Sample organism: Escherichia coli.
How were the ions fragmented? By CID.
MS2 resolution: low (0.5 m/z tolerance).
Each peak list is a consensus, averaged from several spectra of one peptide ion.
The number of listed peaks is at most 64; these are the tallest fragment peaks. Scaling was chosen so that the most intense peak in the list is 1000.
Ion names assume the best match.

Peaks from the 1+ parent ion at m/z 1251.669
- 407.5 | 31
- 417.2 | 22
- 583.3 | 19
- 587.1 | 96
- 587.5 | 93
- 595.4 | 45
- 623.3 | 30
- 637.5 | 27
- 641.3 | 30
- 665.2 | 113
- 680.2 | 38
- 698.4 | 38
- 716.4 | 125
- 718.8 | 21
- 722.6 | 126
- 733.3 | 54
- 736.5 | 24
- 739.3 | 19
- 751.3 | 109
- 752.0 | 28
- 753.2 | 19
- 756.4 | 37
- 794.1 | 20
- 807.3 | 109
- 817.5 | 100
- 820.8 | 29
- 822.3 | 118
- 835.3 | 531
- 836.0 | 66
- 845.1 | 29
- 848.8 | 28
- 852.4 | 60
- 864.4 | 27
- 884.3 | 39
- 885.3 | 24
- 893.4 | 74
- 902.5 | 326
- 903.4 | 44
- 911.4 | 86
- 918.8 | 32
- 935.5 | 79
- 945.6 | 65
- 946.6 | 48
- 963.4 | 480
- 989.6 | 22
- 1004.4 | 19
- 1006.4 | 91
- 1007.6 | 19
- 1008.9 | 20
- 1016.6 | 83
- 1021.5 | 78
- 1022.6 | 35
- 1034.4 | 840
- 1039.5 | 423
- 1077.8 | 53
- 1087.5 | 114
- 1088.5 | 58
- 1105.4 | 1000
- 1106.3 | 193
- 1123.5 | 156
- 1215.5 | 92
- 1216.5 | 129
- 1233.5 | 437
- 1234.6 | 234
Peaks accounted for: 587.1 -> y6, 716.4 -> y7 +E, 902.5 -> y9 +GE, 1039.5 -> y10 +H, 665.2 -> b6, 835.3 -> b8 +GL, 963.4 -> b9 +Q, 1034.4 -> b10 +A, 1105.4 -> b11 +A, 817.5 -> b8-H2O, 1016.6 -> b10-H2O, 1087.5 -> b11-H2O, 807.3 -> a8, 1006.4 -> a10, 1233.5 -> p-H2O, 903.4 -> y9 iso1, 1088.5 -> b11-H2O iso1, 1106.3 -> b11 iso1
Possible sequences:
1. LVHGEEGLQAAK	0.99
Theoretical neutral mass: 1250.6619 Da
Intensity explained: 67%
Protein match: Tyrosine--tRNA ligase (tyrS, P0AGJ9)
Residues the ladder does not order: L1-V2, G4-E5, G7-L8